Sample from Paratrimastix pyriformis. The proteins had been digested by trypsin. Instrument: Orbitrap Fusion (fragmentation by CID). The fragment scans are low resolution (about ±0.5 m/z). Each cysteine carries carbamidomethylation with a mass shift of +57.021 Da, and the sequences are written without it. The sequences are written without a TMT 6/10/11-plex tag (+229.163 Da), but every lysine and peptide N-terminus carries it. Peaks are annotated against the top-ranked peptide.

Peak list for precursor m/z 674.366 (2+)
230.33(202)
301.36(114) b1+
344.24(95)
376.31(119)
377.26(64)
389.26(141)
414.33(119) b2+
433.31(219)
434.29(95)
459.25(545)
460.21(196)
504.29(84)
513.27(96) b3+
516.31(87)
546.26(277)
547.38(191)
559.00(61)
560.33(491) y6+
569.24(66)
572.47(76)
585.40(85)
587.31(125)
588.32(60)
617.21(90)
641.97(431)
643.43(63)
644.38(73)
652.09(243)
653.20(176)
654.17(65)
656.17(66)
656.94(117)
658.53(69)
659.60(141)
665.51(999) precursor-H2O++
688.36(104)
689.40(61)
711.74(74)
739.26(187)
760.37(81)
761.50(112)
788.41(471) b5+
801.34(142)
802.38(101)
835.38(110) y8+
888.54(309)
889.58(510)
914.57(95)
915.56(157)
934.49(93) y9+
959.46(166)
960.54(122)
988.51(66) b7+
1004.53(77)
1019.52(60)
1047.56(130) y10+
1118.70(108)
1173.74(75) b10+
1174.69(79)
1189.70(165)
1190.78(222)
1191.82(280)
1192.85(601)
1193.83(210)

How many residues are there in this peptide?
A total of 11 residues.

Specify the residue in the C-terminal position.
R (arginine).

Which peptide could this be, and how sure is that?
AIVCDLSAGGR
Confidence in the match: very strong, 99%